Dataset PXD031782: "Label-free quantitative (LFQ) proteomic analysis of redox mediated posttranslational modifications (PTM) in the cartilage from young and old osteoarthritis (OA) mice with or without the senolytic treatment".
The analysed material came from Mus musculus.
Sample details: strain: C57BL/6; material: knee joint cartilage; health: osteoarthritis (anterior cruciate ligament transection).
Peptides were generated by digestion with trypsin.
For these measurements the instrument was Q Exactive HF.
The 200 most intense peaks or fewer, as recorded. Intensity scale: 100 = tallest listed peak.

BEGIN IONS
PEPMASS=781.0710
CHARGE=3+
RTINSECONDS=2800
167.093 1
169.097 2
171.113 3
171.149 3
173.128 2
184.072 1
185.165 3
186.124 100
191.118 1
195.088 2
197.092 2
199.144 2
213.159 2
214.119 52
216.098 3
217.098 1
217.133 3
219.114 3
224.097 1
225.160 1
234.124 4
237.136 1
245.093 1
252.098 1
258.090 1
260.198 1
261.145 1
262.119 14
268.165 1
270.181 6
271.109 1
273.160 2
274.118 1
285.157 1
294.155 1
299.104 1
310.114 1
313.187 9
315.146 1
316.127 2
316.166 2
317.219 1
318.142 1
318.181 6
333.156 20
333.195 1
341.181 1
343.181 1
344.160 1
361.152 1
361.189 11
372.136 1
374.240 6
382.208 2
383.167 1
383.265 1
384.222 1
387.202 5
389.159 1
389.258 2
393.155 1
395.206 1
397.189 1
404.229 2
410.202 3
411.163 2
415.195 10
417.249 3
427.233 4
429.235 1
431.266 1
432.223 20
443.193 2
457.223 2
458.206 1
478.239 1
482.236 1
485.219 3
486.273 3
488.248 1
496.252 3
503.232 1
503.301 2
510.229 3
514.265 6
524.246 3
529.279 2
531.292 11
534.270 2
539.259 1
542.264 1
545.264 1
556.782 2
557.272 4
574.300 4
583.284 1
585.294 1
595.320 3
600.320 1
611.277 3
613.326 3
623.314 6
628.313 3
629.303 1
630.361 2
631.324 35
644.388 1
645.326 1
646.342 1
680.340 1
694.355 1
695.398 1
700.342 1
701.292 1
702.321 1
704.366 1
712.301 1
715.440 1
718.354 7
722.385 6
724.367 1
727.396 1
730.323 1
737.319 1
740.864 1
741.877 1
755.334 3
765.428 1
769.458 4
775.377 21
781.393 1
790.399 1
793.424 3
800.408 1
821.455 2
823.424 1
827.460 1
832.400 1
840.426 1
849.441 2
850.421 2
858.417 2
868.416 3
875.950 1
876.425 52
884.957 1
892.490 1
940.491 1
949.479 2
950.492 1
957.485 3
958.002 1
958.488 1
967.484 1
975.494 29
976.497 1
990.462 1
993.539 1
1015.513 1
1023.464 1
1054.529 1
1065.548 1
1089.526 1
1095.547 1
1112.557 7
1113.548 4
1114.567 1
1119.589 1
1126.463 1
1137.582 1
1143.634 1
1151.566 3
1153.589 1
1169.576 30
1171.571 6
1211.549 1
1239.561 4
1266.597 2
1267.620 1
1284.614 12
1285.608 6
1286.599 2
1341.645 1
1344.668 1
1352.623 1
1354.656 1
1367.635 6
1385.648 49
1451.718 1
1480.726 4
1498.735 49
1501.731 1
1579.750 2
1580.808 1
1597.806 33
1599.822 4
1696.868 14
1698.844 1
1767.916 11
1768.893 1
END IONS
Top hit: [Carbamidomethyl]-GVVNFAVVITDGHVTGSPC[Carbamidomethyl]GGIK
Probability correct: 0.50
Runners-up: none in contention
Annotated peaks:
m/z 186.12: a2+
m/z 214.12: b2+
m/z 876.43: y9+
m/z 1498.74: y15+
m/z 1385.65: y14+
m/z 631.32: y6+
m/z 1597.81: y16+
m/z 1169.58: y12+
m/z 975.49: y10+
m/z 775.38: y8+
m/z 432.22: int VNFA
m/z 333.16: int NFA
m/z 262.12: int NF
m/z 1696.87: y17+
m/z 1284.61: y13+
m/z 1767.92: y18+
m/z 361.19: int VNF
m/z 313.19: b3+
m/z 1112.56: y11+
m/z 718.35: y7+
m/z 1285.61: y13+ iso1
m/z 270.18: int AVV
m/z 374.24: y4+
m/z 318.18: int FAV
m/z 1367.64: y14-H2O+
m/z 1480.73: y15-H2O+
m/z 574.30: b5+
m/z 427.23: b4+
m/z 234.12: int NF-CO
m/z 557.27: b5-NH3+
m/z 219.11: int FA
m/z 185.17: int VI-CO
m/z 171.15: int VV-CO
m/z 485.22: int PC[Carbamidomethyl]GGI
m/z 171.11: int AV
m/z 1151.57: y12-H2O+
m/z 628.31: b6-NH3+
m/z 417.25: int FAVV
m/z 957.49: y10-H2O+
m/z 410.20: b4-NH3+
m/z 199.14: int VV
m/z 534.27: y5+
m/z 316.17: y6++
m/z 556.78: y11++
m/z 411.16: int TDGH
m/z 858.42: y9-H2O+
m/z 1266.60: y13-H2O+
m/z 195.09: int GH
m/z 949.48: y19-NH3++
m/z 213.16: int VI
m/z 317.22: y3+
m/z 260.20: y2+
m/z 372.14: int PC[Carbamidomethyl]GG
m/z 310.11: int DGH
m/z 976.50: y10+ iso1
m/z 958.00: y19++
m/z 875.95: y18-NH3++
m/z 585.29: y12++
m/z 958.49: y10-H2O+ iso1
m/z 790.40: y16-H2O++
m/z 740.86: y15-H2O++
m/z 237.14: int HV
m/z 294.16: int GHV
m/z 1089.53: b22-NH3++
m/z 191.12: int FA-CO
m/z 383.27: int AVVI
m/z 700.34: y7-H2O+
m/z 488.25: y10++
m/z 429.24: int VITD
m/z 258.09: int PC[Carbamidomethyl]
m/z 840.43: y17-NH3++
m/z 167.09: int GH-CO
m/z 395.21: int GHVT